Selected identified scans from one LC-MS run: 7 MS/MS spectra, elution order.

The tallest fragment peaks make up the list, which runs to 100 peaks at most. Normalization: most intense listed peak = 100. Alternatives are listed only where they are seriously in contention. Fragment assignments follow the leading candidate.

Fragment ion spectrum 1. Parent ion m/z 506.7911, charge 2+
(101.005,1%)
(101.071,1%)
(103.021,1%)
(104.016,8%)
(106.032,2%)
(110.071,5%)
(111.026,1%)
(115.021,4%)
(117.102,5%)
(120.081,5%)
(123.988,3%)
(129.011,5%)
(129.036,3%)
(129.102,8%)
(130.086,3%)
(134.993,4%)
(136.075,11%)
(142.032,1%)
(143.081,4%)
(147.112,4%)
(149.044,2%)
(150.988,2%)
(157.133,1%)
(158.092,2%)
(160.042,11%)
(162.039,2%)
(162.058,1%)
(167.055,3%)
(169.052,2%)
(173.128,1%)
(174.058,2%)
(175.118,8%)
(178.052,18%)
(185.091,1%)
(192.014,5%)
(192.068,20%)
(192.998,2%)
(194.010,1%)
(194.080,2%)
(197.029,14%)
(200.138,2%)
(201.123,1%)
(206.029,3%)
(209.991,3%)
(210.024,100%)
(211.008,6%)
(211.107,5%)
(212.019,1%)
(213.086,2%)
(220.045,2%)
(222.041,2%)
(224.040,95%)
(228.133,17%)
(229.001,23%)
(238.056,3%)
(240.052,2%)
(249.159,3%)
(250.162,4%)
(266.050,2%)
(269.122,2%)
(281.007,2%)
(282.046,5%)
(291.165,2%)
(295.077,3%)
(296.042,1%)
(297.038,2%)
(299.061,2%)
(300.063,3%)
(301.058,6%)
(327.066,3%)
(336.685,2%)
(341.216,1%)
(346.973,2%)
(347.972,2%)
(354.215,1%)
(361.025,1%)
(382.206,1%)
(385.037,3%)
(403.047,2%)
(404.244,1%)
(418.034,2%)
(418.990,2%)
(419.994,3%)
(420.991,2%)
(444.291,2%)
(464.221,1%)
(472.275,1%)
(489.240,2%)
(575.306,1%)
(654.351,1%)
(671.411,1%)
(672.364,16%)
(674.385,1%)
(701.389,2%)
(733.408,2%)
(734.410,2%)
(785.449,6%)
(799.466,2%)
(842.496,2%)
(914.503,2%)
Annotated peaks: 147.112 (y1), 291.165 (y3), 404.244 (y4), 575.306 (y6), 672.364 (y7), 336.685 (y7++), 785.449 (y8), 228.133 (b2), 341.216 (b3), 129.102 (y1-H2O), 130.086 (y1-NH3), 654.351 (y7-H2O), 211.107 (b2-NH3), 200.138 (a2), 101.071 (immonium Q)
Candidate sequences:
- VQLPGNLGSK: probable, 90%

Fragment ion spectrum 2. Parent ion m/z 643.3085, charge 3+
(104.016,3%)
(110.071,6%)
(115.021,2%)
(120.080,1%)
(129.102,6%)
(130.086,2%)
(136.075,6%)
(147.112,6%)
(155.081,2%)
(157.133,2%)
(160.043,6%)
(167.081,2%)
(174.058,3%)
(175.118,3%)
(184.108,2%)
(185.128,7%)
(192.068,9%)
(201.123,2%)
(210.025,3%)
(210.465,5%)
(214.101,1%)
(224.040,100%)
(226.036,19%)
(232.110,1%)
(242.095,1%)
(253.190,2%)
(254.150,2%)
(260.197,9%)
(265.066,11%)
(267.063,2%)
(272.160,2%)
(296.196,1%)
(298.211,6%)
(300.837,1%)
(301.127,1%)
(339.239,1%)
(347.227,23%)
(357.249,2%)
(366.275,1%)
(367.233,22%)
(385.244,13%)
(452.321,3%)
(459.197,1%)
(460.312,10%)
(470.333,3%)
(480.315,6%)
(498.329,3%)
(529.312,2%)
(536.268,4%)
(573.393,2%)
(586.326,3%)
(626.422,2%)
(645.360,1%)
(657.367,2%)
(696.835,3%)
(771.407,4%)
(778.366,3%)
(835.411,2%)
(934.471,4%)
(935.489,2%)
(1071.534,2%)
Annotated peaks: 175.118 (y1), 529.312 (y5), 586.326 (y6), 657.367 (y7), 771.407 (y8), 934.471 (y9), 1071.534 (y10), 536.268 (y10++), 696.835 (y13++), 778.366 (y14++), 242.095 (b2-H2O), 232.110 (a2), 110.071 (immonium H), 136.075 (immonium Y)
Candidate sequences:
- QMLYTGYHYNAGPSAVR: probable, 90%

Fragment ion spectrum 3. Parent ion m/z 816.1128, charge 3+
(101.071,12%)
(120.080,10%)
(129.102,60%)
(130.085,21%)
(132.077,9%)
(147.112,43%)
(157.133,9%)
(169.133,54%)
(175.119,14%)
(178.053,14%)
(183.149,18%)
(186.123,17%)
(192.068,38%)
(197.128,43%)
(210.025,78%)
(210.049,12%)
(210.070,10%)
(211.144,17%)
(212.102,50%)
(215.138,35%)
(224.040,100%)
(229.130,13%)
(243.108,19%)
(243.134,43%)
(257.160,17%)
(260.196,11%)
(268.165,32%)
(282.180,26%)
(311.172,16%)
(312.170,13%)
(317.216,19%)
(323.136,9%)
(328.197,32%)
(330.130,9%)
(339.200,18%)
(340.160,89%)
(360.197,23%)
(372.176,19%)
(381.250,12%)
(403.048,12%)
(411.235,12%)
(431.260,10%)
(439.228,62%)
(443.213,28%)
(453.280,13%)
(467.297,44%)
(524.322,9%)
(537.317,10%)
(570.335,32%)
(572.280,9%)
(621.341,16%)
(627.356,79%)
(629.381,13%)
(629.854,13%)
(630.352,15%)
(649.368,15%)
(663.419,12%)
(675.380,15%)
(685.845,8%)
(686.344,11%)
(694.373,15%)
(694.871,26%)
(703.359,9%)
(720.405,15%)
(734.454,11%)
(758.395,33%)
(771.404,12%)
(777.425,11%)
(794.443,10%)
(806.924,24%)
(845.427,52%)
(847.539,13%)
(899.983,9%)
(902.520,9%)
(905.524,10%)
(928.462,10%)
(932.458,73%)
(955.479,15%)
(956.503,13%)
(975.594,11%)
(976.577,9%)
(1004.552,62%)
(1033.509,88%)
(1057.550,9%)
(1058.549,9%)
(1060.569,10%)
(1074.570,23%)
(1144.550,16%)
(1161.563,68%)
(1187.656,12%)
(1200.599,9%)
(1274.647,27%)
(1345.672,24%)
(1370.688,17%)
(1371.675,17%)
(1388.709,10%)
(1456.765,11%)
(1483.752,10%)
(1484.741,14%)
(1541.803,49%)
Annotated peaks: 175.119 (y1), 360.197 (y4), 570.335 (y6), 627.356 (y7), 758.395 (y8), 845.427 (y9), 932.458 (y10), 1033.509 (y11), 1161.563 (y12), 1274.647 (y13), 1345.672 (y14), 1541.803 (y16), 771.404 (y16++), 1004.552 (y21++), 197.128 (b2), 311.172 (b3), 439.228 (b4), 649.368 (b6), 720.405 (b7), 777.425 (b8), 905.524 (b9), 229.130 (y2-NH3), 1144.550 (y12-NH3), 572.280 (y12-H2O++), 169.133 (a2), 411.235 (a4), 257.160 (internal-AGK), 268.165 (internal-PVA), 282.180 (internal-PLA), 339.200 (internal-QPL), 340.160 (internal-PNQ), 381.250 (internal-PVAI), 467.297 (internal-PLAGK), 101.071 (immonium Q)
Candidate sequences:
- VPNQPLAGKPVAIQTSSMGPIGGAR: confident, 99%

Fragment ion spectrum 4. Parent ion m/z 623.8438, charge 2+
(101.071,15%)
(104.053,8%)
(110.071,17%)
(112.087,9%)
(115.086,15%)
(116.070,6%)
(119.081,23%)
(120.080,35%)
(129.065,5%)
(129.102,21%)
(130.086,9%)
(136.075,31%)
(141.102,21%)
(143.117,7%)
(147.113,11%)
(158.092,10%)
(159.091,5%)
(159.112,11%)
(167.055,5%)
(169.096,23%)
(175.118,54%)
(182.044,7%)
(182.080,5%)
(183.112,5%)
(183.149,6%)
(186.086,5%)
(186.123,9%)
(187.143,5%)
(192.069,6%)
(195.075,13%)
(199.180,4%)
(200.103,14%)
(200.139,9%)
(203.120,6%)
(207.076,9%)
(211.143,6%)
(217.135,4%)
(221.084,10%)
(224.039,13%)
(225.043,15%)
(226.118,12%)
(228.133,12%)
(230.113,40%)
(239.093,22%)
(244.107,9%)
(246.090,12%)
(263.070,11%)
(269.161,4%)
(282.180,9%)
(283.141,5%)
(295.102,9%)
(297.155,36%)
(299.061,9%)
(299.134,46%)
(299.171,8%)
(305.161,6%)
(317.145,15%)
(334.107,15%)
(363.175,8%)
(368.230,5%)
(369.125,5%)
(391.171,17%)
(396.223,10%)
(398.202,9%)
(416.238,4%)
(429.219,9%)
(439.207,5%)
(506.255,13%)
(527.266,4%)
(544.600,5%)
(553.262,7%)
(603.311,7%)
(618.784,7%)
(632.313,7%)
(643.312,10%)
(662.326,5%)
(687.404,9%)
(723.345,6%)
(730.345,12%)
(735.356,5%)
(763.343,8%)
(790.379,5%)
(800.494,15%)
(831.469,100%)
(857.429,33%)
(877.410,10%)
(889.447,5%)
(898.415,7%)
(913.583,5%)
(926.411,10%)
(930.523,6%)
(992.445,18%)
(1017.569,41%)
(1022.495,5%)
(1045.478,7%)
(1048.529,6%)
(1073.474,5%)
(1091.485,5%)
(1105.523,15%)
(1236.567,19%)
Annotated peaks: 175.118 (y1), 831.469 (y7), 416.238 (y7++), 1017.569 (y9), 230.113 (b2), 317.145 (b3), 158.092 (y1-NH3), 299.134 (b3-H2O), 398.202 (b4-H2O), 282.180 (internal-PAI), 101.071 (immonium Q), 112.087 (immonium R-NH3), 120.080 (immonium F)
Candidate sequences:
- TQSVPAIFLDR: probable, 90%

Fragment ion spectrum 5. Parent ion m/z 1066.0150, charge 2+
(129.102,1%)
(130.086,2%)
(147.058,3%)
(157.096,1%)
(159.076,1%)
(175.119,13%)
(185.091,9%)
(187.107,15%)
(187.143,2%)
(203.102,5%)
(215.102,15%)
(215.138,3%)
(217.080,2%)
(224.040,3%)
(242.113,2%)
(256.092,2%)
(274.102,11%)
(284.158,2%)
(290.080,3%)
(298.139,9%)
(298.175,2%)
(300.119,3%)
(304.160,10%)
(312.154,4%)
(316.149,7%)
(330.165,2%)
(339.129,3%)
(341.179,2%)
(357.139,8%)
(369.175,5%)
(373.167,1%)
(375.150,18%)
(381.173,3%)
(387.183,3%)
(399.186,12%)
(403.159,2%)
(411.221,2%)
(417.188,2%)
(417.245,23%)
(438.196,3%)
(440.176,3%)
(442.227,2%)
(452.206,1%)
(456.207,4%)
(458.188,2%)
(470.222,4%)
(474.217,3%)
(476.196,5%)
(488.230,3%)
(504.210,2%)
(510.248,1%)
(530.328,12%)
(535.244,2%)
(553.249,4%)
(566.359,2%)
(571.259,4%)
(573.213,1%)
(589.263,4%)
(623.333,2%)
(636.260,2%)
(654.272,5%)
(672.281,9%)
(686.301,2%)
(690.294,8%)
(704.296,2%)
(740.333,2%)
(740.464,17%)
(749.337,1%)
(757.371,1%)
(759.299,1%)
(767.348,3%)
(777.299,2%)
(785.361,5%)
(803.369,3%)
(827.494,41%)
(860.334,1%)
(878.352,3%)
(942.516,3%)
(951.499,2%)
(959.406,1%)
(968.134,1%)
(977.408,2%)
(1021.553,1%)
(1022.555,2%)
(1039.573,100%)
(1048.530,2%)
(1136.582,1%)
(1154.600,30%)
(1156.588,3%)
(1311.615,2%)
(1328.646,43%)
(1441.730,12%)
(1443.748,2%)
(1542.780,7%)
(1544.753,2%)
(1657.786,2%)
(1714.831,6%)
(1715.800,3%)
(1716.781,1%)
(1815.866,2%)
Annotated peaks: 175.119 (y1), 304.160 (y2), 417.245 (y3), 530.328 (y4), 740.464 (y6), 827.494 (y7), 942.516 (y8), 1039.573 (y9), 1154.600 (y10), 1328.646 (y11), 1441.730 (y12), 1542.780 (y13), 1657.786 (y14), 1714.831 (y15), 1815.866 (y16), 215.102 (b2), 316.149 (b3), 474.217 (b5), 690.294 (b7), 803.369 (b8), 1021.553 (y9-H2O), 1022.555 (y9-NH3), 1136.582 (y10-H2O), 1311.615 (y11-NH3), 298.139 (b3-H2O), 399.186 (b4-H2O), 456.207 (b5-H2O), 672.281 (b7-H2O), 785.361 (b8-H2O), 959.406 (b9-H2O), 187.107 (a2), 157.096 (internal-SP-CO), 159.076 (internal-TG), 185.091 (internal-SP), 187.143 (internal-TL-CO), 203.102 (internal-TT), 215.138 (internal-TL), 217.080 (internal-DT), 256.092 (internal-TGD-H2O), 274.102 (internal-TGD), 290.080 (internal-C[+71.0371]D), 298.175 (internal-SPI), 300.119 (internal-PDS), 312.154 (internal-DTL-H2O), 330.165 (internal-DTL), 375.150 (internal-TTGD), 387.183 (internal-GDTL), 504.210 (internal-DTLC[+71.0371]), 623.333 (internal-PDSPII)
Candidate sequences:
- DVTTGDTLC[+71.0371]DPDSPIILER: probable, 90%

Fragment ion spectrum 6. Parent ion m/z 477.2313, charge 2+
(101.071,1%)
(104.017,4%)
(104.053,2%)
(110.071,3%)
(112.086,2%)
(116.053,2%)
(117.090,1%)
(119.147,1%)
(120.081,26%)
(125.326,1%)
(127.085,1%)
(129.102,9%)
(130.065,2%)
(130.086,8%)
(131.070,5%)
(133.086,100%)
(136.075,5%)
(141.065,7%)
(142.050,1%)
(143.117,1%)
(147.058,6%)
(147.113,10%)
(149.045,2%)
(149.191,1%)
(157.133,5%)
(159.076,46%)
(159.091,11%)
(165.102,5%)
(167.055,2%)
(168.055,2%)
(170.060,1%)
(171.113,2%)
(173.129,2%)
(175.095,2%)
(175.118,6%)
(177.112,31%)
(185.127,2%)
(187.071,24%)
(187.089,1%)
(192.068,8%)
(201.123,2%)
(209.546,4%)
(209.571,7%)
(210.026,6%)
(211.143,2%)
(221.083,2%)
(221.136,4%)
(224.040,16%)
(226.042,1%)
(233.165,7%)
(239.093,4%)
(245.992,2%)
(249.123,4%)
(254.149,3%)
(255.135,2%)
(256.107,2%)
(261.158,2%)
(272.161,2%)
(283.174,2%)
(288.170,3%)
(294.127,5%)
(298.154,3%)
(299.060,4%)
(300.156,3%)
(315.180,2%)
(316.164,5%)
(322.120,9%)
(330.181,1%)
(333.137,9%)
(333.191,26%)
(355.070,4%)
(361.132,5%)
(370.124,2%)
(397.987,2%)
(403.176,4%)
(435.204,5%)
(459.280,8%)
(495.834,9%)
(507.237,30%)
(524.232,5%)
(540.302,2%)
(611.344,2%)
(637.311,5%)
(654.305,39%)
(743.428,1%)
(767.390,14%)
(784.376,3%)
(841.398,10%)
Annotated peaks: 147.113 (y1), 333.191 (y2), 507.237 (y3), 654.305 (y4), 767.390 (y5), 187.071 (b2), 300.156 (b3), 129.102 (y1-H2O), 130.086 (y1-NH3), 315.180 (y2-H2O), 316.164 (y2-NH3), 159.076 (a2), 272.161 (a3), 435.204 (internal-LFC[+71.0371]), 120.081 (immonium F), 159.091 (immonium W)
Candidate sequences:
- DALFC[+71.0371]WK: probable, 90%

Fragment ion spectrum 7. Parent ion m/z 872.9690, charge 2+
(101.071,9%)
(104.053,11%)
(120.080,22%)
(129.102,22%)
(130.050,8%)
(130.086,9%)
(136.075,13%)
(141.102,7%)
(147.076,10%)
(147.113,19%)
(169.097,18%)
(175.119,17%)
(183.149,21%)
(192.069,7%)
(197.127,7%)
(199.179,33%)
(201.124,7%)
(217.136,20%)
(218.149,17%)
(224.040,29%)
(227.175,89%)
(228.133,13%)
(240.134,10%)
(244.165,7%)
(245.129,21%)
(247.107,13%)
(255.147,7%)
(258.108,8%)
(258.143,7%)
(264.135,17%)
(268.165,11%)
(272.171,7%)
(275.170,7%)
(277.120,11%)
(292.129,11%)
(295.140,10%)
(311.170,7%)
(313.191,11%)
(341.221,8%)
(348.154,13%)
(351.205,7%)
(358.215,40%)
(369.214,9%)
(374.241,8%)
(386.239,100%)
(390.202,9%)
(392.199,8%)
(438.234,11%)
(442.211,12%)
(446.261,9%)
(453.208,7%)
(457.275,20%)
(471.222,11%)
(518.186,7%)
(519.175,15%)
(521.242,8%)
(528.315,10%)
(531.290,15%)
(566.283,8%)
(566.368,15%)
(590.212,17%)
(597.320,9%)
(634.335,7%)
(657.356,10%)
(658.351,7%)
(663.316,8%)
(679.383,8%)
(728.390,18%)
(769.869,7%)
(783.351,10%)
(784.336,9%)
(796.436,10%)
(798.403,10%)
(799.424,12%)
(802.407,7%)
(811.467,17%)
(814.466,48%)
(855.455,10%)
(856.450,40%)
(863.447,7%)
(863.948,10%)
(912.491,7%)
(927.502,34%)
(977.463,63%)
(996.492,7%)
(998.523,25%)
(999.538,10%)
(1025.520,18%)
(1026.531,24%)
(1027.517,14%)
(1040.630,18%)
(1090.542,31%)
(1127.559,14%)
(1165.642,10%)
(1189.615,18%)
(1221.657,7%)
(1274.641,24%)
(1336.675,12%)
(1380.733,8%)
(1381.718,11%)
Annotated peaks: 147.113 (y1), 218.149 (y2), 386.239 (y4), 457.275 (y5), 528.315 (y6), 657.356 (y7), 728.390 (y8), 799.424 (y9), 856.450 (y10), 998.523 (y12), 1127.559 (y13), 1274.641 (y14), 227.175 (b2), 358.215 (b3), 129.102 (y1-H2O), 130.086 (y1-NH3), 201.124 (y2-NH3), 369.214 (y4-NH3), 999.538 (b10-H2O), 199.179 (a2), 240.134 (internal-AAP), 311.170 (internal-AAPA), 348.154 (internal-FEA), 390.202 (internal-IFE), 392.199 (internal-MIF), 521.242 (internal-MIFE), 104.053 (immonium M), 120.080 (immonium F)
Candidate sequences:
- LIMIFEAAGAAEAAPAAK: confident, 99%

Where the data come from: The sample was digested using trypsin. Data acquired on Q Exactive HF.